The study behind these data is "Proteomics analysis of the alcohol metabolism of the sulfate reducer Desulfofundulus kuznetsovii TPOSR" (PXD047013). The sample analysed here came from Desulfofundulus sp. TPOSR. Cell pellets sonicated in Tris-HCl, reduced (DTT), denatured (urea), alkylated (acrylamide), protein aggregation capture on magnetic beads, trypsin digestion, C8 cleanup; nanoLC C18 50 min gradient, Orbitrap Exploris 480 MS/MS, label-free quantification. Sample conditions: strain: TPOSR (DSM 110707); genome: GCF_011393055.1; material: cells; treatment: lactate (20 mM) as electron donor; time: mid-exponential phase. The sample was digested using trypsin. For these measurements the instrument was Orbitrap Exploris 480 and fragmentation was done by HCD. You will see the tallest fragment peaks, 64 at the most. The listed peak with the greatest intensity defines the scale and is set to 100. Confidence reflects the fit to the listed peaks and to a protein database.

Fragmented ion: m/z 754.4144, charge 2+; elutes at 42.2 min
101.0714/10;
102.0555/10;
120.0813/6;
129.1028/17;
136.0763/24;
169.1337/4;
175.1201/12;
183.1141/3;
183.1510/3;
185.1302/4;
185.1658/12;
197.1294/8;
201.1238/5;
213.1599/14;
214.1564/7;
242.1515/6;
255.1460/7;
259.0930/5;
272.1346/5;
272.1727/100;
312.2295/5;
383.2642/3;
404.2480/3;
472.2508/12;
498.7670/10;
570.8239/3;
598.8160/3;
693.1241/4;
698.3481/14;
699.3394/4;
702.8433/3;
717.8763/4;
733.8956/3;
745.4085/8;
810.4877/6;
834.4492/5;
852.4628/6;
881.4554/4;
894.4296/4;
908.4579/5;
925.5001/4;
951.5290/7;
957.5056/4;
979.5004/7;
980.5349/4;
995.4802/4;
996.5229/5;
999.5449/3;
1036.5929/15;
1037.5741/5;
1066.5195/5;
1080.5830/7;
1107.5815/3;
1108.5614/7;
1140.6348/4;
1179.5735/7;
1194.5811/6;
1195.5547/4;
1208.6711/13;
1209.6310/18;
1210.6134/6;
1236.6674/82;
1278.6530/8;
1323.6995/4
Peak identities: {"y1": 175.12, "y2": 272.17, "y4": 472.25, "y6": 698.35, "y8": 925.50, "y9": 996.52, "y9++": 498.77, "y11++": 598.82, "b2": 213.16, "b3": 312.23, "b4": 383.26, "b8": 810.49, "b10": 1036.59, "b12": 1236.67, "y2-NH3": 255.15, "y8-NH3": 908.46, "y9-NH3": 979.50, "y11-NH3": 1179.57, "y12-NH3": 1278.65, "a2": 185.17, "a12": 1208.67, "p-H2O++": 745.41, "E immonium": 102.06}
Possible sequences:
  LVVAEAARPEAEPR (0.99)
Modifications: none
Chemical formula: C65H110N20O21
Mass error: -0.8 ppm
Matched intensity: 60%
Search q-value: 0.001
Specificity: one end was not made by the enzyme
Order not fixed by the main ion series: L1-V2, A7-R8, P9-E10, A11-E12